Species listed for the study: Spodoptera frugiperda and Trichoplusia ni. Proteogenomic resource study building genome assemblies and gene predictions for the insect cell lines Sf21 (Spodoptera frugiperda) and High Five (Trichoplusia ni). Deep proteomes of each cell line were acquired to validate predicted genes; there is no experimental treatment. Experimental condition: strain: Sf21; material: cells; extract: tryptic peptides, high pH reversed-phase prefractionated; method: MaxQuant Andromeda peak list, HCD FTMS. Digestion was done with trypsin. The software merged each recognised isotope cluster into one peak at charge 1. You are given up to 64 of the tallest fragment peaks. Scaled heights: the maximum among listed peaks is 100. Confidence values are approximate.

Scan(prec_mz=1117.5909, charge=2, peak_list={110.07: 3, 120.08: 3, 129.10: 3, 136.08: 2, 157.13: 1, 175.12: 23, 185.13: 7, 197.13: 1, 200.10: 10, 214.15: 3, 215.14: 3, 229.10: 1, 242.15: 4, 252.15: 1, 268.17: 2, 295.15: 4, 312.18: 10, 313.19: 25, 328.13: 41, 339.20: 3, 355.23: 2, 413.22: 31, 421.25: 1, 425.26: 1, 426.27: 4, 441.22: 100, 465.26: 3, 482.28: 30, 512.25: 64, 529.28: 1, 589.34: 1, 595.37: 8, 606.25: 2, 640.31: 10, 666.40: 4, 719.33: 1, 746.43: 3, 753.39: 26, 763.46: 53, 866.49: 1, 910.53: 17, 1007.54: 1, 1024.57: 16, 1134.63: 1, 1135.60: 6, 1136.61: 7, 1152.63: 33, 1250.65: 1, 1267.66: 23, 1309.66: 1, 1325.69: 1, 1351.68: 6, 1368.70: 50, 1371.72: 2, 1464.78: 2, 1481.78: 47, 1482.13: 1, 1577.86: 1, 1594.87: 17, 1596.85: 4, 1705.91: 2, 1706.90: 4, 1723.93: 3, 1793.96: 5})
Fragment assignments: y1 at 175.12; y2 at 312.18; y3 at 425.26; y4 at 482.28; y5 at 595.37; y6 at 666.40; y7 at 763.46; y8 at 910.53; y9 at 1024.57; y10 at 1152.63; y11 at 1267.66; y12 at 1368.70; y13 at 1481.78; y14 at 1594.87; y16 at 1793.96; b3 at 328.13; b4 at 441.22; b5 at 512.25; b6 at 640.31; b7 at 753.39; y2-NH3 at 295.15; y4-NH3 at 465.26; y7-NH3 at 746.43; y9-NH3 at 1007.54; y10-NH3 at 1135.60; y12-NH3 at 1351.68; y14-NH3 at 1577.86; y15-NH3 at 1705.91; a2 at 229.10; a4 at 413.22; internal-IA-CO at 157.13; internal-IA at 185.13; internal-LT-H2O at 197.13; internal-AQ at 200.10; internal-QL-CO at 214.15; internal-LT at 215.14; internal-QL at 242.15; internal-LAQ at 313.19; internal-PAIG at 339.20; internal-QLL at 355.23; internal-LAQL at 426.27; internal-PAIGIH at 589.34; Imm-H at 110.07; Imm-F at 120.08; y10-NH3 13C at 1136.61
Top hit: C[Pyro-carbamidomethyl]IALAQLLTDQNFPAIGIHR, probability 70%
Measured neutral mass: 2233.167 Da